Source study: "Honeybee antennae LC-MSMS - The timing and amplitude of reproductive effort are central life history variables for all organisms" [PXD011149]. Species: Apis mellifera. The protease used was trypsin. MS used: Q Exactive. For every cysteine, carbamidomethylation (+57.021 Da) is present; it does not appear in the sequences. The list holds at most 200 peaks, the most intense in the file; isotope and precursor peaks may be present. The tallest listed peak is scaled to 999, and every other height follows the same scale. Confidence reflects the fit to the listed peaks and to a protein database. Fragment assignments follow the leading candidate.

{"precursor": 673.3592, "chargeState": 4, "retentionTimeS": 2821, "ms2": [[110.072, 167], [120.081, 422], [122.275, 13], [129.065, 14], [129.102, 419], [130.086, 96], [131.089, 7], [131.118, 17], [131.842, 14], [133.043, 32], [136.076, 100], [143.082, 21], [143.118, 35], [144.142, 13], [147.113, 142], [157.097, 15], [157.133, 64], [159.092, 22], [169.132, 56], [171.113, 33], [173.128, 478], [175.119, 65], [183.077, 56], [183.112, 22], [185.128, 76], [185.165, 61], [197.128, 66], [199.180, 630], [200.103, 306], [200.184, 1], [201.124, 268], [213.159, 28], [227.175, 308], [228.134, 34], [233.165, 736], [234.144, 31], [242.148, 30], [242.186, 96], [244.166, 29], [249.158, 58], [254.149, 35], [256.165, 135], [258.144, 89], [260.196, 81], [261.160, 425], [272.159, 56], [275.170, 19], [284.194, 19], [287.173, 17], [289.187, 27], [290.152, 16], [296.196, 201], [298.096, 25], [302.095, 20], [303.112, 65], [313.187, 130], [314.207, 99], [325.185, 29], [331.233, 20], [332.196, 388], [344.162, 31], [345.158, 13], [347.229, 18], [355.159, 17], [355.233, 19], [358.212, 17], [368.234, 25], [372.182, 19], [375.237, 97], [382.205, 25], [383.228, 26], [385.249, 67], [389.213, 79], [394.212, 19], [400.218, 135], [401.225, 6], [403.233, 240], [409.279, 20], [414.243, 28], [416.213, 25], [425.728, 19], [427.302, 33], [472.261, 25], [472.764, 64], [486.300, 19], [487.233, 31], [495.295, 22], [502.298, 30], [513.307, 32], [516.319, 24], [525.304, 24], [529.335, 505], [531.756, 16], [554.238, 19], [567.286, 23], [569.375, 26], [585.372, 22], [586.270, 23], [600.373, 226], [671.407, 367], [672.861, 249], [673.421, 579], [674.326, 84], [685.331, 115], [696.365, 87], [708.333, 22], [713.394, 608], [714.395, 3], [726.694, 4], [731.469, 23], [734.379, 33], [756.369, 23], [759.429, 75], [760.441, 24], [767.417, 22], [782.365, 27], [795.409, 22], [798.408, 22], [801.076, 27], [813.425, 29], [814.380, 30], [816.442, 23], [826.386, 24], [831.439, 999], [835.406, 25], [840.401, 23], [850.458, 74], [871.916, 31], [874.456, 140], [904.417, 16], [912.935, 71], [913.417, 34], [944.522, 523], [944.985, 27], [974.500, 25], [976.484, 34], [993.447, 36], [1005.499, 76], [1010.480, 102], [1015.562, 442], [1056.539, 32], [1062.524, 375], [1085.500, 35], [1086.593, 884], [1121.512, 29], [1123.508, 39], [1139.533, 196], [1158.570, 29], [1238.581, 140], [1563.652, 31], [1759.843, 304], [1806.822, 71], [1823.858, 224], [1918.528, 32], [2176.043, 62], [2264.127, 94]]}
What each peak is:
147.113  y1
275.170  y2
389.213  y3
502.298  y4
713.394  y6
850.458  y7
425.728  y7++
1010.480  y8
1139.533  y9
1238.581  y10
814.380  y13++
1823.858  y15
976.484  y16++
2264.127  y19
227.175  b2
314.207  b3
129.102  y1-H2O
130.086  y1-NH3
258.144  y2-NH3
372.182  y3-NH3
696.365  y6-NH3
993.447  y8-NH3
1121.512  y9-H2O
782.365  y13-CH4SO++
1759.843  y15-CH4SO
1806.822  y15-NH3
2176.043  y18-NH3
296.196  b3-H2O
409.279  b4-H2O
199.180  a2
254.149  internal SIA-H2O
272.159  internal SIA
313.187  internal IAQ
325.185  internal PNL
344.162  internal PVM[Oxidation]
400.218  internal SIAQ
472.261  internal KPVM[Oxidation]
567.286  internal PNLNQ
685.331  internal PVM[Oxidation]NQV
110.072  H immonium
133.043  C(cam) immonium
131.089  y1-NH3 13C
200.184  a2 13C
401.225  internal SIAQ 13C
714.395  y6 13C
Peptide call: ILSIAQIKPVM[Oxidation]NQVECHPNLNQK - 0.99
Calculated mass: 2689.4044 Da
Error: +1.2 ppm
Bond coverage: 15 of 22
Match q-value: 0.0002
Protein match: tRNA (guanine(26)-N(2))-dimethyltransferase (LOC552018, A0A7M7GNJ2)
Taxon: Apis mellifera
Measured neutral mass: 2689.408 Da
Probable co-eluting peptide: FIAAICAAPTALK [z=2] - y2 260.196, b2 261.160, y3 331.233, b3 332.196, b4 403.233, b5 516.319, y5 529.335, y6 600.373, y7 671.407, y8 831.439, y9 944.522, y10 1015.562, y11 1086.593